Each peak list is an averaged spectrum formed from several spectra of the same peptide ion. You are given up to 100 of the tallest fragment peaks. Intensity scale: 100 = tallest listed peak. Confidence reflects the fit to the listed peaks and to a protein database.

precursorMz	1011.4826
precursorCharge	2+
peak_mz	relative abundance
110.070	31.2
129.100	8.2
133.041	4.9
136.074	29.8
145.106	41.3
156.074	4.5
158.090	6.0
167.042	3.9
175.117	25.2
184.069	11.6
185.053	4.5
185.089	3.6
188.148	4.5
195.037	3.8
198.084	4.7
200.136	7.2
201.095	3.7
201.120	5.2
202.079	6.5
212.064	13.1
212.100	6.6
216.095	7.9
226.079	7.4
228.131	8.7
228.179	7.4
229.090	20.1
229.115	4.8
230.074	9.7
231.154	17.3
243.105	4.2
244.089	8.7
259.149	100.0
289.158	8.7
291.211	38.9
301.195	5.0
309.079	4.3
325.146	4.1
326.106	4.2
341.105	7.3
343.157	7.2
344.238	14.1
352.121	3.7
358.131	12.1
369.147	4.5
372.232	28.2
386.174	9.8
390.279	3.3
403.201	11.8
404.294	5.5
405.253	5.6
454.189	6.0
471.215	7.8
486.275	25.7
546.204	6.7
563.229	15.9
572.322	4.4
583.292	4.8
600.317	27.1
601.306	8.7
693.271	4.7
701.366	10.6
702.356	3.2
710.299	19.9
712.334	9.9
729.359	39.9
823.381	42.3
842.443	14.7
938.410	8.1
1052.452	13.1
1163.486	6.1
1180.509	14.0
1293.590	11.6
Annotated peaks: y1 175.117, y2 289.158, y3 403.201, y4 563.229, y5 710.299, y6 823.381, y7 938.410, y8 1052.452, y9 1180.509, y10 1293.590, b1 259.149, b2 372.232, b3 486.275, b4 600.317, b5 729.359, b6 842.443, y1-NH3 158.090, y3-NH3 386.174, y4-NH3 546.204, y5-NH3 693.271, y9-NH3 1163.486, b4-NH3 583.292, b5-NH3 712.334, a1 231.154, a2 344.238, a4 572.322, a5 701.366, int IN-CO 200.136, int NN-CO 201.095, int DI-CO 201.120, int ND-CO 202.079, int NE-CO 216.095, int NE-H2O 226.079, int IN 228.131, int NN 229.090, int DI 229.115, int ND 230.074, int QN 243.105, int NE 244.089, int NDI 343.157, int NNE 358.131, int INNE 471.215, Imm-C(cam) 133.041, whole tag 145.106
First choice: [+144.1021]-NINNEIQNDIFC[+57.0215]NNR
ID confidence: confident
Close rivals: none in contention
Theoretical neutral mass: 2020.9507 Da
Cleavages seen: 14 of 14
Order taken from the database: none

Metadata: The sample originates from Plasmodium falciparum. These are HCD spectra.